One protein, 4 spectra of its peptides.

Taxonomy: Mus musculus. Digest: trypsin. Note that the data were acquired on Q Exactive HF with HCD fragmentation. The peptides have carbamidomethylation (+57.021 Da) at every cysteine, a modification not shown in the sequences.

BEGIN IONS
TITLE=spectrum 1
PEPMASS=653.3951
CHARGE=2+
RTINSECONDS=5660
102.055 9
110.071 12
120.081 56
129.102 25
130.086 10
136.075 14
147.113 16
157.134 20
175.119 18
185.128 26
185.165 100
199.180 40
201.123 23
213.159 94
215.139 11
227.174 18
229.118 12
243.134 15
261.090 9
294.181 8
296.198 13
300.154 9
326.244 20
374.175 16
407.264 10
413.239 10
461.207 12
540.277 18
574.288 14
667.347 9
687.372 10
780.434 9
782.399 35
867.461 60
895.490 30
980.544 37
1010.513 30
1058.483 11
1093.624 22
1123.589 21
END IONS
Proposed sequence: LVIISLMELFK
Estimated confidence: near certain
Alternatives: none
Labelled peaks:
| m/z | ion |
|---|---|
| 185.165 | a2 |
| 213.159 | b2 |
| 867.461 | y7 |
| 120.081 | Imm-F |
| 199.180 | internal II-CO |
| 980.544 | y8 |
| 129.102 | y1-H2O |
| 201.123 | internal IS |
| 1093.624 | y9 |
| 326.244 | b3 |
| 227.174 | internal II |
| 147.113 | y1 |
| 374.175 | internal LME |
| 243.134 | internal EL |
| 461.207 | internal SLME |
| 215.139 | internal EL-CO |
| 130.086 | y1-NH3 |
| 407.264 | y3 |
| 780.434 | y6 |
| 102.055 | Imm-E |
| 667.347 | y5 |
| 261.090 | internal ME |
| 294.181 | y2 |
Another precursor seems to contribute: LALDIEITTYR, 2+, precursor 654.36. Ions: y1 175.119, b2 185.128, b4 413.239, y4 540.277, y6 782.399, y7 895.490, y8 1010.513

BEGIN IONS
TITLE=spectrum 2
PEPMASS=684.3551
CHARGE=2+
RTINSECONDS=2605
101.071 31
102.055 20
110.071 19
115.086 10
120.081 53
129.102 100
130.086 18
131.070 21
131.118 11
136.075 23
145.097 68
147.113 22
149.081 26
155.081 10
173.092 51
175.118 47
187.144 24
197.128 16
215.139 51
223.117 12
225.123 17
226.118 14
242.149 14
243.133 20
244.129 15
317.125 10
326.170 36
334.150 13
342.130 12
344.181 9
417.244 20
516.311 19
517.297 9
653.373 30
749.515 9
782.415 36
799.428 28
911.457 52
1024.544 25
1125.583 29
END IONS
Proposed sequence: ELTIEEHVIER
Estimated confidence: very likely
Alternatives: none
Labelled peaks:
| m/z | ion |
|---|---|
| 911.457 | y7 |
| 215.139 | a2 |
| 175.118 | y1 |
| 326.170 | b3-H2O |
| 782.415 | y6 |
| 653.373 | y5 |
| 1125.583 | y9 |
| 1024.544 | y8 |
| 243.133 | b2 |
| 102.055 | a1 |
| 417.244 | y3 |
| 516.311 | y4 |
| 110.071 | Imm-H |
| 225.123 | b2-H2O |
| 344.181 | b3 |

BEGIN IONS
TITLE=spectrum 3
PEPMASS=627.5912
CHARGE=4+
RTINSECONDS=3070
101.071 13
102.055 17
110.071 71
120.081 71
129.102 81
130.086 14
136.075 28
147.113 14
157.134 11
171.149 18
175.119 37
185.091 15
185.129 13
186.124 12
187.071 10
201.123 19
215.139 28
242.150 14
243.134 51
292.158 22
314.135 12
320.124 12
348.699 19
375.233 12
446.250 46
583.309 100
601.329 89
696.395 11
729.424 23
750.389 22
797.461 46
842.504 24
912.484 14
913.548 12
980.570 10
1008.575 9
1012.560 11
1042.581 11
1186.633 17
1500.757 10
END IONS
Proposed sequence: RFAAHLLAGAPSEGSEALKPELSR
Estimated confidence: near certain
Alternatives: none
Labelled peaks:
| m/z | ion |
|---|---|
| 583.309 | b5 |
| 601.329 | y5 |
| 120.081 | Imm-F |
| 110.071 | Imm-H |
| 243.134 | internal EL |
| 446.250 | b4 |
| 175.119 | y1 |
| 215.139 | internal EL-CO |
| 842.504 | y7 |
| 729.424 | y6 |
| 292.158 | b5++ |
| 750.389 | y14++ |
| 348.699 | b6++ |
| 201.123 | internal LS |
| 102.055 | Imm-E |
| 1186.633 | y11 |
| 185.091 | internal PS |
| 242.150 | internal LAG |
| 185.129 | internal LA |
| 913.548 | y8 |
| 314.135 | internal PSE |
| 375.233 | y3 |
| 157.134 | internal LA-CO |
| 1042.581 | y9 |
| 696.395 | b6 |
| 187.071 | internal EG |
| 1008.575 | b10 |

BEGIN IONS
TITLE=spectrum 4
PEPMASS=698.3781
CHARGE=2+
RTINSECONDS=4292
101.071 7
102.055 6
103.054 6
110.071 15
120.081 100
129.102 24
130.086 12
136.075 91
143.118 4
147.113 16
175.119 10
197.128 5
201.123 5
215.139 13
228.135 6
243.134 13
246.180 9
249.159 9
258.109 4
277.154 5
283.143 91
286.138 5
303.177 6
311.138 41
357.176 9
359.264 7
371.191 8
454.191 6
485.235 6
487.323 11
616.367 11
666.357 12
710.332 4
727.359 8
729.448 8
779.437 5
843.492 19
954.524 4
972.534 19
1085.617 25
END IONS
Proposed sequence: FYLENLEQIVK
Estimated confidence: near certain
Alternatives: none
Labelled peaks:
| m/z | ion |
|---|---|
| 120.081 | Imm-F |
| 283.143 | a2 |
| 136.075 | Imm-Y |
| 311.138 | b2 |
| 1085.617 | y9 |
| 129.102 | y1-H2O |
| 972.534 | y8 |
| 843.492 | y7 |
| 147.113 | y1 |
| 215.139 | internal LE-CO |
| 243.134 | internal LE |
| 130.086 | y1-NH3 |
| 487.323 | y4 |
| 616.367 | y5 |
| 357.176 | internal LEN |
| 249.159 | internal YL-CO |
| 246.180 | y2 |
| 729.448 | y6 |
| 371.191 | internal LEQ |
| 101.071 | Imm-Q |
| 359.264 | y3 |
| 228.135 | internal NL |
| 485.235 | internal NLEQ |
| 102.055 | Imm-E |
| 277.154 | internal YL |
| 954.524 | y8-H2O |
| 258.109 | internal EQ |

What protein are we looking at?
Nucleolar complex protein 3 homolog (Noc3l, Q8VI84).

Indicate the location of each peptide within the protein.
ELTIEEHVIER (196-206), LVIISLMELFK (256-266), FYLENLEQIVK (306-316), RFAAHLLAGAPSEGSEALKPELSR (705-728).

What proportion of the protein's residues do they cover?
A total of 57 of 807 residues (7%).